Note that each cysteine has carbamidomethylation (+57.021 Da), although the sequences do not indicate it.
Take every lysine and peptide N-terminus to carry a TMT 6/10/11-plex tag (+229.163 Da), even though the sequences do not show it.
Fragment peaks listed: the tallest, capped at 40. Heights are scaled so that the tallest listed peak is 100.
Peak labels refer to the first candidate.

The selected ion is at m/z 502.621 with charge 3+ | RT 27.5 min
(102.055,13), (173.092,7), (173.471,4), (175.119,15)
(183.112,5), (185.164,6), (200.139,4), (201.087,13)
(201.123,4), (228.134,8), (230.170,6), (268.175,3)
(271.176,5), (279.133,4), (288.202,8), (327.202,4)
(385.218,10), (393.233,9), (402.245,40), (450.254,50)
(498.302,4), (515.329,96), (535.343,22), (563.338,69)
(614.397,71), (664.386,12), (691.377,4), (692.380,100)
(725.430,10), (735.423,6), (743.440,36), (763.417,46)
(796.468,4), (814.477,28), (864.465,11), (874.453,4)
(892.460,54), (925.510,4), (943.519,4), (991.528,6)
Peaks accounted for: y(1) = 175.12, y(2) = 288.20, y(3) = 402.25, y(4) = 515.33, y(5) = 614.40, y(6) = 743.44, y(7) = 814.48, y(8) = 943.52, b(1) = 393.23, b(2) = 450.25, b(3) = 563.34, b(4) = 692.38, b(5) = 763.42, b(6) = 892.46, b(7) = 991.53, y(2)-NH3 = 271.18, y(3)-NH3 = 385.22, y(4)-NH3 = 498.30, y(6)-H2O = 725.43, y(7)-H2O = 796.47, y(8)-H2O = 925.51, b(6)-H2O = 874.45, a(3) = 535.34, a(4) = 664.39, a(5) = 735.42, a(6) = 864.47, internal EA-CO = 173.09, internal IN-CO = 200.14, internal EA = 201.09, internal IN = 228.13, internal VIN = 327.20, imm. E = 102.06, cleaved tag = 230.17
Ranked matches:
* YGIEAEVINLR	very high
Source protein: Pyruvate dehydrogenase E1 component subunit beta, mitochondrial (CTHT_0006350, G0RYE0)
Taxon: Chaetomium thermophilum
Precursor neutral mass: 1504.841 Da
Order taken from the database: none

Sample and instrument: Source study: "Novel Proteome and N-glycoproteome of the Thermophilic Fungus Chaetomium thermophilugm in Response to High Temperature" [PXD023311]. The biological source of the sample is Thermochaetoides thermophila. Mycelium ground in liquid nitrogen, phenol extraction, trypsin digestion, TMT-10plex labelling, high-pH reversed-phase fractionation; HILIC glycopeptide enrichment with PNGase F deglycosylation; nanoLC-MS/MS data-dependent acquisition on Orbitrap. Protease for the digest: trypsin. Acquired on Q Exactive Plus with HCD.